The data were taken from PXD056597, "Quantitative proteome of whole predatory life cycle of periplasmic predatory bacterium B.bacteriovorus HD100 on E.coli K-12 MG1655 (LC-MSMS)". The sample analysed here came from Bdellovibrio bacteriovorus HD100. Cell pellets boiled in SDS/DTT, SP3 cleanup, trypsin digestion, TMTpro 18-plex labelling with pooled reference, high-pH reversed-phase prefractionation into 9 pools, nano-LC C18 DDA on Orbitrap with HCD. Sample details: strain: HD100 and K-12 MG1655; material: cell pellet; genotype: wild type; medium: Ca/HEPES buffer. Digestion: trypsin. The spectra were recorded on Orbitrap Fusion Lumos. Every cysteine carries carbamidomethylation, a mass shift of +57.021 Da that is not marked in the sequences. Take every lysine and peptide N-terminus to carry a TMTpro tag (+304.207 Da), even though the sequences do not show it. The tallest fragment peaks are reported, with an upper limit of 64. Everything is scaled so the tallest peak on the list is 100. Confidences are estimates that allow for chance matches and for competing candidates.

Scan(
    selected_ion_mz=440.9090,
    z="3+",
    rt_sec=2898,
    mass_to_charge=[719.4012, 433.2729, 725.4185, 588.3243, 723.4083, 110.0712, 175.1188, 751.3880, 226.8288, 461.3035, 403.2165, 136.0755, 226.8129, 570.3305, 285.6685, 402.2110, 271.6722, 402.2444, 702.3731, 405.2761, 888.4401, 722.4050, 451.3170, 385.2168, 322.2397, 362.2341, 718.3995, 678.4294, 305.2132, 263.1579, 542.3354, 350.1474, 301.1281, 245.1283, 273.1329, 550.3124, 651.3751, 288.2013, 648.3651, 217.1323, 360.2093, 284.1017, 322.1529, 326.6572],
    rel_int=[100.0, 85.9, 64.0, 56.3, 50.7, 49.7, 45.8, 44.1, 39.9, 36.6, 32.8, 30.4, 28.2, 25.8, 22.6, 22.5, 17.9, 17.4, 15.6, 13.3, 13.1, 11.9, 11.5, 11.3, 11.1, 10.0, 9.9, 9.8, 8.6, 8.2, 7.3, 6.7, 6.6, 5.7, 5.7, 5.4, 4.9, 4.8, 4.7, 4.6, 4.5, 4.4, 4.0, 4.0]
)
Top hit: QHYWNLR
Match confidence: firm, 99%
Molecular formula: C55[13C]7H90N16[15N]2O14
Calculated mass: 1319.7059 Da
Error: -0.6 ppm
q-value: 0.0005
Protein: Glutamate-ammonia-ligase adenylyltransferase (glnE, Q6MRB3)
Taxon: Bdellovibrio bacteriovorus
Peaks accounted for: 433.2729 is b_1 | 588.3243 is y_4 | 110.0712 is immonium H | 175.1188 is y_1 | 751.3880 is y_5 | 136.0755 is immonium Y | 570.3305 is b_2 | 285.6685 is b_2(2+) | 402.2444 is y_3 | 405.2761 is a_1 | 888.4401 is y_6 | 385.2168 is y_3-NH3 | 305.2132 is intact tag | 542.3354 is a_2 | 350.1474 is internal-YW | 301.1281 is internal-HY | 273.1329 is internal-HY-CO | 288.2013 is y_2 | 322.1529 is internal-YW-CO